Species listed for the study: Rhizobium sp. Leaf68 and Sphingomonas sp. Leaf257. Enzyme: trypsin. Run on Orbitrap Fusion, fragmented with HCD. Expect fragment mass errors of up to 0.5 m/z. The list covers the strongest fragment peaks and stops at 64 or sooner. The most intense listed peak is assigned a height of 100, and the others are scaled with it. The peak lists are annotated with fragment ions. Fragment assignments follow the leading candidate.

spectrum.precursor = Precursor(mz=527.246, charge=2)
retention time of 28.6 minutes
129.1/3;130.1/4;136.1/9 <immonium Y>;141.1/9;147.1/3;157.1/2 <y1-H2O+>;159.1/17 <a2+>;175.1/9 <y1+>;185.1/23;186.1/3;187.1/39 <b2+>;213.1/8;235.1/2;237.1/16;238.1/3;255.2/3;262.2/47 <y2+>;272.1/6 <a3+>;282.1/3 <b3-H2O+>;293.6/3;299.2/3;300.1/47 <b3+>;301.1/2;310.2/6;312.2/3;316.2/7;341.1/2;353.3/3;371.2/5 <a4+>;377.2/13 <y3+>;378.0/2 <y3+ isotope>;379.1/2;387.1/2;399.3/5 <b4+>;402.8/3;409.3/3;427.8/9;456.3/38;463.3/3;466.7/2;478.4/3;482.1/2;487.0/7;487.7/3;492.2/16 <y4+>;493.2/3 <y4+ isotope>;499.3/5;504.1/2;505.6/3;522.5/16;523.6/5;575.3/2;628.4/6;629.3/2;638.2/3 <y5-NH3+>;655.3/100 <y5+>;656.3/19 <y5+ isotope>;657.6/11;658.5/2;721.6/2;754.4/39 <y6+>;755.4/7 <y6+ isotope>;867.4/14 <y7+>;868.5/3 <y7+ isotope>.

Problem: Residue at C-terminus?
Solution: Residue: arginine (R).

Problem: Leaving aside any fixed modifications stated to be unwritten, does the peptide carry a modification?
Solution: The answer is no.

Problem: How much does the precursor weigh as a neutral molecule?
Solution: Subtract 1.00728 from the m/z and multiply the result by 2: 1052.477 Da.

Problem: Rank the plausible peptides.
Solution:
1. GELVYDDSR - very strong, 99%

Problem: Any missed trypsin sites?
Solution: Count: 0.

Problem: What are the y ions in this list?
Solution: y1, y2, y3, y4, y5, y6 and y7.